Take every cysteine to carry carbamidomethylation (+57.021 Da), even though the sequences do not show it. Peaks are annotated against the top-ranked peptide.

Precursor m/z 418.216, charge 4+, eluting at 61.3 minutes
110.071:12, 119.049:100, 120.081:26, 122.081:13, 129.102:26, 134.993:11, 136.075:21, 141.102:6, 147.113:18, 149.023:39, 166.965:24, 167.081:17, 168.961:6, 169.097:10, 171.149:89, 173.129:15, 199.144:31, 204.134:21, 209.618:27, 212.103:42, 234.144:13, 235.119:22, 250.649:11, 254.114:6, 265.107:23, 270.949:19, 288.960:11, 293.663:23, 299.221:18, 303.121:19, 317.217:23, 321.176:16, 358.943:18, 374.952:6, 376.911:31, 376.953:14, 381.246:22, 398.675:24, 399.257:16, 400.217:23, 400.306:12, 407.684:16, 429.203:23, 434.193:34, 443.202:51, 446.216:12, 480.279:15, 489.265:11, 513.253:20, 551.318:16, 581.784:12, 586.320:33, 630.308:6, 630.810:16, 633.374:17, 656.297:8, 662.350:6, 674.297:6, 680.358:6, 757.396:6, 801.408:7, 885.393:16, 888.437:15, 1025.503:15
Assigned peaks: 147.113 [y1], 234.144 [y2], 321.176 [y3], 209.618 [y4^2+], 489.265 [y5], 586.320 [y6], 293.663 [y6^2+], 801.408 [y9], 888.437 [y10], 1025.503 [y11], 513.253 [y11^2+], 581.784 [y12^2+], 630.308 [y13^2+], 199.144 [b2], 129.102 [y1-18], 400.217 [y4-18], 171.149 [a2], 446.216 [internal PNPH], 110.071 [immonium H], 630.810 [y13^2+ iso1]
Best candidate: VVPNPHHSGSAPAPSSK isolated at M+1
Match confidence: weak, 60%
Could also be: VVPN[Deamidated]PHHSGSAPAPSSK [very weak, 25%]
Species: Homo sapiens

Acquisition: The sample under study is from Homo sapiens. enzyme=trypsin. Fragmentation used: HCD.